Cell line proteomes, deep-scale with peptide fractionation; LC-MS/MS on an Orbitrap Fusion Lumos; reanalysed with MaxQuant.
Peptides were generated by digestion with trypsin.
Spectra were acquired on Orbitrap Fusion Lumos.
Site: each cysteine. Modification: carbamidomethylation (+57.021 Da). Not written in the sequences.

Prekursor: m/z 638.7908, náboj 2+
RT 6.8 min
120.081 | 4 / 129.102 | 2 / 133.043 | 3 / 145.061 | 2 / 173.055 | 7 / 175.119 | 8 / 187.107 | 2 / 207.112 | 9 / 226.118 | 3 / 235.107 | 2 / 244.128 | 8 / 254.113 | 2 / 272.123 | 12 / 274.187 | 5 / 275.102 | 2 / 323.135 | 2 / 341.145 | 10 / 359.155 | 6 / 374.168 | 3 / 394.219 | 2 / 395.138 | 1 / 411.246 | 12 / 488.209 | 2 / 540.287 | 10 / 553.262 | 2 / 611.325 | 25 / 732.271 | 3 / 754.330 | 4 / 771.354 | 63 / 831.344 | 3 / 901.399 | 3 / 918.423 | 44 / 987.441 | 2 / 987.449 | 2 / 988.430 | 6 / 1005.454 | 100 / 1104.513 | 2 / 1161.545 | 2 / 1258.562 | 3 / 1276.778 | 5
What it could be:
  DGVSFCAEHVR (firm, 99%)
Modifications: only the fixed ones | Theoretical neutral mass: 1275.5666 Da | Precursor error: +0.3 ppm | Cleavages seen: 10 of 10 | Residues the ladder does not order: none
Annotation: immonium F 120.081, immonium C(cam) 133.043, a2 145.061, b2 173.055, y1 175.119, VS internal 187.107, SF-28 internal 207.112, SF internal 235.107, a3 244.128, b3-18 254.113, b3 272.123, y2 274.187, b4-18 341.145, b4 359.155, y3-17 394.219, SFC internal 395.138, y3 411.246, b5-18 488.209, y4 540.287, y5 611.325, y6-17 754.330, y6 771.354, y7-17 901.399, y7 918.423, y8-18 987.449, y8-17 988.430, y8 1005.454, y9 1104.513, y10 1161.545